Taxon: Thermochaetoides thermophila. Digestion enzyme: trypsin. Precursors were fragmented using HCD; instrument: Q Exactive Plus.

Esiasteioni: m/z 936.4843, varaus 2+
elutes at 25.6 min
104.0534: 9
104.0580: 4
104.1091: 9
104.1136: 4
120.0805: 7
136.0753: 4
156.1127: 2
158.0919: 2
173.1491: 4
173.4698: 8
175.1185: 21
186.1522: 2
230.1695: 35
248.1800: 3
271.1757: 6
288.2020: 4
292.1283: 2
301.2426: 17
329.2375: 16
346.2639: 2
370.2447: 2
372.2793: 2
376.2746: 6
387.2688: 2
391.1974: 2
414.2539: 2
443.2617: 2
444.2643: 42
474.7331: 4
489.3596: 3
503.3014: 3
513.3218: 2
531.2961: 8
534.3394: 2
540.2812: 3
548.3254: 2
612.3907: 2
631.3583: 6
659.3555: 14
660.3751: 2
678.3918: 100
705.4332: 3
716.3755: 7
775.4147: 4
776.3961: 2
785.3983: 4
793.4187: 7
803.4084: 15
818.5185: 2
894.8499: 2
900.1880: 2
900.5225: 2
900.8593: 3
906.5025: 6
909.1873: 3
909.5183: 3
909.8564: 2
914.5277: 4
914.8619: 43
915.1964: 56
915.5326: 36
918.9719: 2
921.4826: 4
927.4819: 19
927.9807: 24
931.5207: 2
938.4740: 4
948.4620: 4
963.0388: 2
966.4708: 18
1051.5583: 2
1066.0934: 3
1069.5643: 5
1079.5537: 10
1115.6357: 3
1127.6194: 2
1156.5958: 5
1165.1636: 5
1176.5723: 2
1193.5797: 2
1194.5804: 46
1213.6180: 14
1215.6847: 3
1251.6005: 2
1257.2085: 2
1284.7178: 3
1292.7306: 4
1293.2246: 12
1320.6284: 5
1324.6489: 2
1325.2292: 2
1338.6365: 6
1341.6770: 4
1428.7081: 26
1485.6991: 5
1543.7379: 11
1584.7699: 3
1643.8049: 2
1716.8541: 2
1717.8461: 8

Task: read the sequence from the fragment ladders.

For the precursor at m/z 936.4843 in charge state 2+, the neutral mass is 1870.954 Da.

Reading from the C-terminal end, the y series starts at water plus a proton (19.018):
y1 175.1185: +156.1007 = R
y2 288.2020: +113.0835 = L/I
y3 387.2688: +99.0668 = V
y4 534.3394: +147.0706 = F
y6 678.3918: +144.0524 = a gap that may be G + S (this step gives no order)
y7 793.4187: +115.0269 = D
y8 906.5025: +113.0838 = L/I
y9 1069.5643: +163.0618 = Y
y10 1156.5958: +87.0315 = S
y11 1213.6180: +57.0222 = G
y12 1341.6770: +128.0590 = Q
y13 1428.7081: +87.0311 = S
y14 1543.7379: +115.0298 = D
The last y ion falls 328.22 short of MH+, which corresponds to V with the terminal +229.16

Beginning at a proton (1.007), read the b ions from the N-terminus:
b1 329.2375: +328.2302 = V with the terminal +229.16
b2 444.2643: +115.0268 = D
b3 531.2961: +87.0318 = S
b4 659.3555: +128.0594 = Q
b5 716.3755: +57.0200 = G
b6 803.4084: +87.0329 = S
b7 966.4708: +163.0624 = Y
b8 1079.5537: +113.0829 = L/I
b9 1194.5804: +115.0267 = D
b10 1251.6005: +57.0201 = G
b11 1338.6365: +87.0360 = S
b12 1485.6991: +147.0626 = F
b13 1584.7699: +99.0708 = V
How far from the last b ion to MH+ minus water? 269.18 = a gap that may be L/I + R (this step gives no order)

Result: (+229.16)-VDSQGSYIDGSFVLR, 1870.963 Da (calculated). The ladders do not distinguish L from I.

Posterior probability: 99%
Peak assignments: y1 = 175.1185; y2 = 288.2020; y3 = 387.2688; y4 = 534.3394; y6 = 678.3918; y7 = 793.4187; y8 = 906.5025; y9 = 1069.5643; y10 = 1156.5958; y11 = 1213.6180; y12 = 1341.6770; y13 = 1428.7081; y14 = 1543.7379; b1 = 329.2375; b2 = 444.2643; b3 = 531.2961; b4 = 659.3555; b5 = 716.3755; b6 = 803.4084; b7 = 966.4708; b8 = 1079.5537; b9 = 1194.5804; b10 = 1251.6005; b11 = 1338.6365; b12 = 1485.6991; b13 = 1584.7699; y1-NH3 = 158.0919; y2-NH3 = 271.1757; y3-NH3 = 370.2447; y6-H2O = 660.3751; y7-H2O = 775.4147; y7-NH3 = 776.3961; y9-H2O = 1051.5583; y12-NH3 = 1324.6489; b6-H2O = 785.3983; b7-H2O = 948.4620; b9-H2O = 1176.5723; b11-H2O = 1320.6284; a1 = 301.2426; a3 = 503.3014; a4 = 631.3583; a7 = 938.4740; parent-H2O^2 = 927.4819; parent-NH3^2 = 927.9807; int(GSF) = 292.1283; int(GSFV) = 391.1974; imm. F = 120.0805; imm. Y = 136.0753; tag ion = 230.1695